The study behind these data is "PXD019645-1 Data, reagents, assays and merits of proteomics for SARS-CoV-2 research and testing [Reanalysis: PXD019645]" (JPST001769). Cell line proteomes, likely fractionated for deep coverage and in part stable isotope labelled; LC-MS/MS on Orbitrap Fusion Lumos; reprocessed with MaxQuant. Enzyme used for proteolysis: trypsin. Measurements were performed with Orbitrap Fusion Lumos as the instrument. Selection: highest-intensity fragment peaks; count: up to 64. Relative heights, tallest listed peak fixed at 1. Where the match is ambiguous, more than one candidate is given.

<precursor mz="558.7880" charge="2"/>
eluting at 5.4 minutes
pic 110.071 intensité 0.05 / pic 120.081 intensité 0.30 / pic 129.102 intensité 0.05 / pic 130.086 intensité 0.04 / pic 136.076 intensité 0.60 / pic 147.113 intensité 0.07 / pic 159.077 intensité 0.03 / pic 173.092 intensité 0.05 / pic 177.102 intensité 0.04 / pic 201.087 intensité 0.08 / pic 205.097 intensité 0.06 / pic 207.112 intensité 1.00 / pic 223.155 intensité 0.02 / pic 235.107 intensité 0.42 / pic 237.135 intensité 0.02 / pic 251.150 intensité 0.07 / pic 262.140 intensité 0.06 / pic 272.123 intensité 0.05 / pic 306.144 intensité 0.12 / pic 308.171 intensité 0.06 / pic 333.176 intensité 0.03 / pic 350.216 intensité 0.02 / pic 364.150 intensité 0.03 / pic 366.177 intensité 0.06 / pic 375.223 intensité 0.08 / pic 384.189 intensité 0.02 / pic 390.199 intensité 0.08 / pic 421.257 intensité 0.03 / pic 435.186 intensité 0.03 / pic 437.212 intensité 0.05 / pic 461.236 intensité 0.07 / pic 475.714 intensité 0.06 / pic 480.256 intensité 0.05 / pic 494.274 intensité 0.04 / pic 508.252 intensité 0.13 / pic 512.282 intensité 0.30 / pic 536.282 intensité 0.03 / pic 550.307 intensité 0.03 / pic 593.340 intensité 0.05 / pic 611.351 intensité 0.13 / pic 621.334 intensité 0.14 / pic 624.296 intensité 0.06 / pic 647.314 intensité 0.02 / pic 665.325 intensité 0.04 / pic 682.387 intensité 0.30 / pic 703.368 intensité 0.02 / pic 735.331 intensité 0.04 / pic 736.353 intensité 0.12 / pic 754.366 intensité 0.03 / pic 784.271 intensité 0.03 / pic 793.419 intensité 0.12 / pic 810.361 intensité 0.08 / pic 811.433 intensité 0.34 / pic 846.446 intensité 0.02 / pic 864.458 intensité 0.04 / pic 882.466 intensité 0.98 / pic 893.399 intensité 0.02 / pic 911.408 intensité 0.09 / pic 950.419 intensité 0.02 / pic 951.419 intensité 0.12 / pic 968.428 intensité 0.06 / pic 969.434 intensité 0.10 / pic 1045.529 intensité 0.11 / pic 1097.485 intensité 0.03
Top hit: AYAEAVHLDK, 0.99
Formula: C50H77N13O16 | Theoretical neutral mass: 1115.5611 Da | Mass error: +0.3 ppm | Matched intensity: 73% | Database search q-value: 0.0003
Peak identities: 110.071 imm(H), 129.102 y1-H2O, 130.086 y1-NH3, 136.076 imm(Y), 147.113 y1, 173.092 internal AE-CO, 201.087 internal AE, 207.112 a2, 223.155 internal HL-CO, 235.107 b2, 237.135 internal VH, 251.150 internal HL, 262.140 y2, 272.123 internal AEA, 306.144 b3, 308.171 internal AVH, 350.216 internal VHL, 364.150 internal YAE, 366.177 internal HLD, 375.223 y3, 421.257 internal AVHL, 435.186 b4, 437.212 internal EAVH, 494.274 y4-H2O, 512.282 y4, 593.340 y5-H2O, 611.351 y5, 682.387 y6, 793.419 y7-H2O, 811.433 y7, 864.458 y8-H2O, 882.466 y8, 1045.529 y9